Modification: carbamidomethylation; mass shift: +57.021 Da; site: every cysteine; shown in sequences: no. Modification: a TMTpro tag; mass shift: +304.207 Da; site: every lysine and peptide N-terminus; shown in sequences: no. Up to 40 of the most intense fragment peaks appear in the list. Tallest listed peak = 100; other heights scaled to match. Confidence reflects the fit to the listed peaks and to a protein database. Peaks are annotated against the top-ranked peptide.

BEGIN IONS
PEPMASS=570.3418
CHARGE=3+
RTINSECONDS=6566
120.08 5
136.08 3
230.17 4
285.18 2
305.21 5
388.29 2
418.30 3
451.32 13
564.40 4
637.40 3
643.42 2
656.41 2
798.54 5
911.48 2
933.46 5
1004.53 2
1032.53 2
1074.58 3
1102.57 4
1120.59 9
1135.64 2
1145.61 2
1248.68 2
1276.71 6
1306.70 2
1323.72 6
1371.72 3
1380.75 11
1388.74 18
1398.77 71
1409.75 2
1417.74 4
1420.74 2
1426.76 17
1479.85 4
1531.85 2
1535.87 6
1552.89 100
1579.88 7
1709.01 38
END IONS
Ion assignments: 451.32 -> y1+; 564.40 -> y2+; 933.46 -> b5+; 1032.53 -> b6+; 1145.61 -> b7+; 1004.53 -> a6+; 1709.01 -> precursor+; 136.08 -> immonium Y; 305.21 -> cleaved tag
Top candidate: NSYLEVLLK, carrying a sodium ion in place of a proton (+21.982 Da) at an undetermined site
Certainty: weak
Lower-ranked matches: -

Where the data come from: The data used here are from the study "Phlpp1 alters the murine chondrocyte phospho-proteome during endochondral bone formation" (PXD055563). Sample origin: Mus musculus. Conditions of this sample: material: chondrocytes; extract: total protein (unenriched); fraction: 03. Cleavage enzyme: trypsin. Which instrument? Orbitrap Fusion Lumos.